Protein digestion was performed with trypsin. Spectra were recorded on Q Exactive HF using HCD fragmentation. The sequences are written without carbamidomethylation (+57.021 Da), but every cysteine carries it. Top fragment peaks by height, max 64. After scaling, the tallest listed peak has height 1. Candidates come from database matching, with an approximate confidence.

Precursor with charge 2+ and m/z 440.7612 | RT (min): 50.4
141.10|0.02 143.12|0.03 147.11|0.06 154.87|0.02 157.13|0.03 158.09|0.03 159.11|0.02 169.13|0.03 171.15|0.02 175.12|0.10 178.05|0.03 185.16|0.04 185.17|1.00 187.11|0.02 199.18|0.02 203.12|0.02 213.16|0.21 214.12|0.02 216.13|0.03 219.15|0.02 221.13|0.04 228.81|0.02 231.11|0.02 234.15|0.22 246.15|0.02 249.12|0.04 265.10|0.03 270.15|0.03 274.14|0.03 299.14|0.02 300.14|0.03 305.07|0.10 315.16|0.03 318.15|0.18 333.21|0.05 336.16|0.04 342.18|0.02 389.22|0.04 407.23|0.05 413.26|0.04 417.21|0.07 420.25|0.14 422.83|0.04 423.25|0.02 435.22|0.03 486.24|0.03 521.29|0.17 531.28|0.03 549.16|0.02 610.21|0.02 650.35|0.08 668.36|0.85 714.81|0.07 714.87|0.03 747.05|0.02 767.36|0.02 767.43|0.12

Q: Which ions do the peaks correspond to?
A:
147.11  y1
159.11  internal SV-CO
185.17  a2
187.11  internal SV
213.16  b2
216.13  y2-H2O
221.13  internal FT-CO
231.11  internal FT-H2O
234.15  y2
249.12  internal FT
274.14  internal SVS
318.15  internal FTS-H2O
333.21  y3
336.16  internal FTS
420.25  y4
435.22  internal VFTS
521.29  y5
650.35  y6-H2O
668.36  y6
767.43  y7

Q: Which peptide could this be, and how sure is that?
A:
1. LVFTSVSK 0.99

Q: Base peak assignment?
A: The m/z 185.17 peak is a2, meaning the first 2 residues (LV), charge 1+, minus CO.

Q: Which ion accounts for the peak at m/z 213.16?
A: The peak at m/z 213.16 is b2: the first 2 residues (LV), charge 1+.

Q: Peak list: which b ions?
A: b2.